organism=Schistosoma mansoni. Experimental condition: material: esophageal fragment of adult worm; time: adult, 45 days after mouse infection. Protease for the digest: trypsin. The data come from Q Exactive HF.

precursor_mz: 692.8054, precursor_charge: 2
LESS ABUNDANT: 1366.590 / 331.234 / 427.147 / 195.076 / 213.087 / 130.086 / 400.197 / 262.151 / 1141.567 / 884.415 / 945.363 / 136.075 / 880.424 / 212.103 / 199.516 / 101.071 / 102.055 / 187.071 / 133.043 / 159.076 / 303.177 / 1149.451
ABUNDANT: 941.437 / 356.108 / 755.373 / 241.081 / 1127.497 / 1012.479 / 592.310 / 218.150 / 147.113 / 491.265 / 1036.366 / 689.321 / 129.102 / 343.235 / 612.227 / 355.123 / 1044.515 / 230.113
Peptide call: QEDAGEYTC[+57.0215]IAK (secure, 99%)
Mods: carbamidomethylation on C9
Theoretical neutral mass: 1383.5976 Da
Error: -1.0 ppm
Intensity explained: 76%
Bonds covered: 10 of 11
Residues whose order the peaks leave open: Q1-E2
Labelled peaks: 941.437 = y8, 356.108 = b3-NH3, 755.373 = y6, 241.081 = b2-NH3, 1127.497 = y10, 1012.479 = y9, 592.310 = y5, 218.150 = y2, 147.113 = y1, 491.265 = y4, 1036.366 = b9-H2O, 129.102 = y1-H2O, 612.227 = b6-H2O, 355.123 = b3-H2O, 230.113 = a2, 331.234 = y3, 427.147 = b4-NH3, 130.086 = y1-NH3, 884.415 = y7, 136.075 = imm. Y, 101.071 = a1, 102.055 = imm. E, 187.071 = int DA, 133.043 = imm. C(cam), 159.076 = int DA-CO, 1149.451 = b10-H2O